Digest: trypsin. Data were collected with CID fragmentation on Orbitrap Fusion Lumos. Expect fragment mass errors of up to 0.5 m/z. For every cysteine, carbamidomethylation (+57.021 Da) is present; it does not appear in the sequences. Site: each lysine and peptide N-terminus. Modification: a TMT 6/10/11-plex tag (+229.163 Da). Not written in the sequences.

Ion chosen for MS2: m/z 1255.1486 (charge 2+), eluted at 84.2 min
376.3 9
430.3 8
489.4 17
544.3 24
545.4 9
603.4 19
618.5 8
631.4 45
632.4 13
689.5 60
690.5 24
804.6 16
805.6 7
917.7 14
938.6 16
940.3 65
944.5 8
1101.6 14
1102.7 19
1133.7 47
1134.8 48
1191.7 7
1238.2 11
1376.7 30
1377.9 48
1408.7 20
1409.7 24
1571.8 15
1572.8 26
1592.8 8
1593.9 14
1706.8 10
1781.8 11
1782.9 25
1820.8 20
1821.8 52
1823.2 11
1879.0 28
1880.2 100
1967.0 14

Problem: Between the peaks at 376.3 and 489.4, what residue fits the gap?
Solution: The step is 113.1; leucine or isoleucine (L/I) has residue mass 113.1 and matches it.

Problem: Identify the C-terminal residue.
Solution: It is lysine (K).

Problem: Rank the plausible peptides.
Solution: SINSPPLYCDSEIDAELK - 99%

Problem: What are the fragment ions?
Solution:
376.3 y1
430.3 b2
489.4 y2
544.3 b3
545.4 b3 M+1
603.4 a4
618.5 y3
631.4 b4
632.4 b4 M+1
689.5 y4
690.5 y4 M+1
804.6 y5
805.6 y5 M+1
917.7 y6
938.6 b7
940.3 y14²⁺
1101.6 b8
1133.7 y8
1376.7 b10
1408.7 y10
1571.8 y11
1592.8 b12
1781.8 y13
1820.8 b14
1879.0 y14

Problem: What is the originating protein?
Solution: Vitamin D-binding protein (GC, P02774), residues 454 to 471.